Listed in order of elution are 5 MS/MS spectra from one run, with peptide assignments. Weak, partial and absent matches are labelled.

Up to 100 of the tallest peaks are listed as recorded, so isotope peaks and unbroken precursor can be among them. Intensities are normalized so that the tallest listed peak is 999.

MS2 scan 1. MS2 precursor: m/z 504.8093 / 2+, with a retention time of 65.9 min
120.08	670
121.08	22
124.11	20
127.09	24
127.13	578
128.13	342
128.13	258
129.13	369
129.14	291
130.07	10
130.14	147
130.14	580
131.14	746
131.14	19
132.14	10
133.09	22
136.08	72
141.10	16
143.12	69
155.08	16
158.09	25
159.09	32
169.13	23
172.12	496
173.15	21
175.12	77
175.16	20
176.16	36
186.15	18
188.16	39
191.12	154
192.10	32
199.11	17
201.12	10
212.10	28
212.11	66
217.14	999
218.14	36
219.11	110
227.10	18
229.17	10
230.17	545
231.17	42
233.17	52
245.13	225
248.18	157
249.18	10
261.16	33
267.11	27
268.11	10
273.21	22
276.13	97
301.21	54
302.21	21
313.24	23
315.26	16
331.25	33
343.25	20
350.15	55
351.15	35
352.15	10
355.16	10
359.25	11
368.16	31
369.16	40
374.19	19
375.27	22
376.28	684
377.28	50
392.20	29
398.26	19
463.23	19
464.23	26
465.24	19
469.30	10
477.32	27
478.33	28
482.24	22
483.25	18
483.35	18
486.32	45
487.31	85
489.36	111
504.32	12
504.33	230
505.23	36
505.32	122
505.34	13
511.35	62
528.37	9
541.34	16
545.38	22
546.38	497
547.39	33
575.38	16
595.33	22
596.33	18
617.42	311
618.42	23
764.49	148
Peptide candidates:
#1 MIFAGIK[TMT6plex] | 0.95
Precursor error: -0.0 ppm
Cleavages seen: 5 of 6
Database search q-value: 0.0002
Identified fragments:
120.08	imm. F
121.08	imm. F 13C
127.13	tag reporter
128.13	tag reporter
128.13	tag reporter
129.13	tag reporter
129.14	tag reporter
130.14	tag reporter
130.14	tag reporter
131.14	tag reporter
131.14	tag reporter
132.14	tag reporter 13C
191.12	internal FA-CO
217.14	a(2)
218.14	a(2) 13C
219.11	internal FA
230.17	whole tag
231.17	whole tag 13C
233.17	internal IF-CO
245.13	b(2)
261.16	internal IF
276.13	internal FAG
359.25	y(1)-NH3
374.19	b(3)-H2O
376.28	y(1)
377.28	y(1) 13C
392.20	b(3)
489.36	y(2)
528.37	y(3)-H2O
546.38	y(3)
547.39	y(3) 13C
617.42	y(4)
618.42	y(4) 13C
764.49	y(5)

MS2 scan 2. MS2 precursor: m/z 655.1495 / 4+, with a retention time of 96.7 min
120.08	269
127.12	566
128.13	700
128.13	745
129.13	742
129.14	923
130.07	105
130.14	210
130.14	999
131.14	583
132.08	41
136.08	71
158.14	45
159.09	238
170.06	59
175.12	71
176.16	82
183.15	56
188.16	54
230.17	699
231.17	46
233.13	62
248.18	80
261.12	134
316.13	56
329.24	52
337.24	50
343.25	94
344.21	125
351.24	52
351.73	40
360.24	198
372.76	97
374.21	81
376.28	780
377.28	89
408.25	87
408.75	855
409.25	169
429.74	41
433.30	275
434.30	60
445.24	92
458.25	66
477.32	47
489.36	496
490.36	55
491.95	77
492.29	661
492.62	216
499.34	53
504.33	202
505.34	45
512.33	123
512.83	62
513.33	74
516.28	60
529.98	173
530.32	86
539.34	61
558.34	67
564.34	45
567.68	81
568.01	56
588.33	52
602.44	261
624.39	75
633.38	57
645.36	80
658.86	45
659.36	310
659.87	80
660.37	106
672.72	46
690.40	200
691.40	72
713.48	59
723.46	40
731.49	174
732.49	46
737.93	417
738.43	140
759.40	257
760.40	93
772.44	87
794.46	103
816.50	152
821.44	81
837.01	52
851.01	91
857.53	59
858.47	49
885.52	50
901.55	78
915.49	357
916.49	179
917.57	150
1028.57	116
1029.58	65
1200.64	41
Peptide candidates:
#1 [TMT6plex]-K[TMT6plex]NN[Deamidated]GK[TMT6plex]EDLIWEILK[TMT6plex] | 0.95
Precursor error: +1.0 ppm
Cleavages seen: 9 of 13
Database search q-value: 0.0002
Identified fragments:
127.12	tag reporter
128.13	tag reporter
128.13	tag reporter
129.13	tag reporter
129.14	tag reporter
130.14	tag reporter
130.14	tag reporter
131.14	tag reporter
159.09	imm. W
230.17	whole tag
231.17	whole tag 13C
316.13	internal WE
351.24	b(2) 2+
376.28	y(1)
377.28	y(1) 13C
408.75	b(3) 2+
409.25	b(3) 2+ 13C
489.36	y(2)
490.36	y(2) 13C
492.29	b(7) 3+
492.62	b(7) 3+ 13C
529.98	b(8) 3+
530.32	internal N[Deamidated]GK[TMT6plex]
567.68	b(9) 3+
568.01	b(9) 3+ 13C
602.44	y(3)
659.36	internal N[Deamidated]GK[TMT6plex]E
672.72	b(11) 3+
713.48	y(4)-H2O
731.49	y(4)
732.49	y(4) 13C
737.93	b(7) 2+
738.43	b(7) 2+ 13C
794.46	b(8) 2+
816.50	b(3)
851.01	b(9) 2+
901.55	y(11) 2+
917.57	y(5)

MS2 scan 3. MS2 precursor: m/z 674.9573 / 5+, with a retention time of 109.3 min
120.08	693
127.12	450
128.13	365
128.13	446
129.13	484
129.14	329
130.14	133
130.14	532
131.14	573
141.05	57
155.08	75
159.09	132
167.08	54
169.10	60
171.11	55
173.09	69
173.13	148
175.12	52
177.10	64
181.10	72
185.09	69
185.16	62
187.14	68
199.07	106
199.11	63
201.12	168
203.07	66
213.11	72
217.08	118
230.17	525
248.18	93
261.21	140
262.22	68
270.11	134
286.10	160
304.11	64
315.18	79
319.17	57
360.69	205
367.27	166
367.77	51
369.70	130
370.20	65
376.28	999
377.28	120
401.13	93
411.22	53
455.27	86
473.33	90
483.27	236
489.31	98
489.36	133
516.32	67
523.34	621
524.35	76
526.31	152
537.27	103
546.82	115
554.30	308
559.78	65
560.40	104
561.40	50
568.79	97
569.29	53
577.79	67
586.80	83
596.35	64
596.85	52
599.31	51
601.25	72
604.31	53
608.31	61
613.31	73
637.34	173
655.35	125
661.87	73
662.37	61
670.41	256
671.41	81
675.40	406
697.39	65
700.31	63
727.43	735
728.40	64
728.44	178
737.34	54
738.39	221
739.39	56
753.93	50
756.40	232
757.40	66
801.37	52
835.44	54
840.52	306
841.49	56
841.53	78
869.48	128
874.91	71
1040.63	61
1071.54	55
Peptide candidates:
#1 RTGPAATTLSDTAAAESLVDSSEVTVIGFFK[TMT6plex] | 0.90
Precursor error: -0.2 ppm
Cleavages seen: 14 of 30
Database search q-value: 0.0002
Identified fragments:
120.08	imm. F
127.12	tag reporter
128.13	tag reporter
128.13	tag reporter
129.13	tag reporter
129.14	tag reporter
130.14	tag reporter
130.14	tag reporter
131.14	tag reporter
155.08	internal GP
169.10	internal PA
171.11	internal IG
173.09	internal AT
173.13	internal LS-CO
199.07	internal DT-H2O
201.12	internal LS
203.07	internal SD
217.08	internal DT
230.17	whole tag
286.10	internal SDT-H2O
304.11	internal SDT
315.18	b(3)
319.17	b(7)-H2O 2+
369.70	b(8)-H2O 2+
370.20	b(8)-H2O 2+ 13C
376.28	y(1)
377.28	y(1) 13C
455.27	a(5)
483.27	b(5)
523.34	y(2)
524.35	y(2) 13C
526.31	a(6)
554.30	b(6)
577.79	b(12)-H2O 2+
586.80	b(12) 2+
613.31	b(13)-H2O 2+
637.34	b(7)-H2O
655.35	b(7)
670.41	y(3)
671.41	y(3) 13C
727.43	y(4)
728.40	a(8)
728.44	y(4) 13C
738.39	b(8)-H2O
739.39	b(8)-H2O 13C
756.40	b(8)
757.40	b(8) 13C
840.52	y(5)
841.49	a(9)
841.53	y(5) 13C
869.48	b(9)
1040.63	y(7)
1071.54	b(11)

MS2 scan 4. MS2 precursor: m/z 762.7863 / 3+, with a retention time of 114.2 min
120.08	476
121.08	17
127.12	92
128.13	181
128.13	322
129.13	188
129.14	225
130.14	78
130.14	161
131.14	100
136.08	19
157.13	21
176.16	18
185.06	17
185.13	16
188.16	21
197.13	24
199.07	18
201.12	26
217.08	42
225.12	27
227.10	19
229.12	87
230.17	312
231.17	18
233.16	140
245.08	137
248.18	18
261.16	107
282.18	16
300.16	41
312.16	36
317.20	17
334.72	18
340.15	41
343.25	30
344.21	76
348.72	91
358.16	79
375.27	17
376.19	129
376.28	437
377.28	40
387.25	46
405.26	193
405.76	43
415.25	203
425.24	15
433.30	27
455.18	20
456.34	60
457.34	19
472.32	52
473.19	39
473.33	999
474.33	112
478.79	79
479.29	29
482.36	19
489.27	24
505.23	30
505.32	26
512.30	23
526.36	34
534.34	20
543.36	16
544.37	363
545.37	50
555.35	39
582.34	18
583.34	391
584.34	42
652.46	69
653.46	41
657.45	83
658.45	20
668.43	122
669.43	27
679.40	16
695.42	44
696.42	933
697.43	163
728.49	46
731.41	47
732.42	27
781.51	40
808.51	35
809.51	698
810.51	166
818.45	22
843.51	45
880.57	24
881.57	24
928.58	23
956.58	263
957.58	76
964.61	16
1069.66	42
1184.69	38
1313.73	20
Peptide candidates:
#1 [TMT6plex]-LLPVIDTMLQLSPEEK[TMT6plex] isolated at M+2 | 0.60
Identified fragments:
127.12	tag reporter
128.13	tag reporter
128.13	tag reporter
129.13	tag reporter
129.14	tag reporter
130.14	tag reporter
130.14	tag reporter
131.14	tag reporter
230.17	whole tag
231.17	whole tag 13C
343.25	b(1)
376.28	y(1)
377.28	y(1) 13C
456.34	b(2)
457.34	b(2) 13C
505.32	y(2)
652.46	b(4)
653.46	b(4) 13C
731.41	y(4)
732.42	y(4) 13C
818.45	y(5)
880.57	b(6)
881.57	b(6) 13C

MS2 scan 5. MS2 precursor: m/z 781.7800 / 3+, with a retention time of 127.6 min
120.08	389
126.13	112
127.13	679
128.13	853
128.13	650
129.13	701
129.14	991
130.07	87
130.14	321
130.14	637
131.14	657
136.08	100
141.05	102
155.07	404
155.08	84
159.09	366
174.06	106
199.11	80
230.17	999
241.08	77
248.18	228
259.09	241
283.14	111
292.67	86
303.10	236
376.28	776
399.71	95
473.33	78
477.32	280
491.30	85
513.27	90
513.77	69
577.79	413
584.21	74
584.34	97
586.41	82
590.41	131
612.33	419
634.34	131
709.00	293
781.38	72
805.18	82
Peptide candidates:
#1 [TMT6plex]-SGTHWLNEIVC[Carbamidomethyl]LILTK[TMT6plex] isolated at M+1 | 0.99
Cleavages seen: 8 of 15
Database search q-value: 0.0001
Identified fragments:
126.13	tag reporter
127.13	tag reporter
128.13	tag reporter
128.13	tag reporter
129.13	tag reporter
129.14	tag reporter
130.14	tag reporter
130.14	tag reporter
131.14	tag reporter
159.09	imm. W
230.17	whole tag
376.28	y(1)
399.71	b(5) 2+
477.32	y(2)
513.27	b(7) 2+
513.77	b(7) 2+ 13C
577.79	b(8) 2+
584.34	a(4)
590.41	y(3)
612.33	b(4)
634.34	b(9) 2+

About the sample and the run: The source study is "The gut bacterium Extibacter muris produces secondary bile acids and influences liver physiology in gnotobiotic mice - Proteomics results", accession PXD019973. The sample was prepared from Mus musculus. Sample details: material: liver. The proteins underwent trypsin digestion. Spectrometer: Q Exactive HF.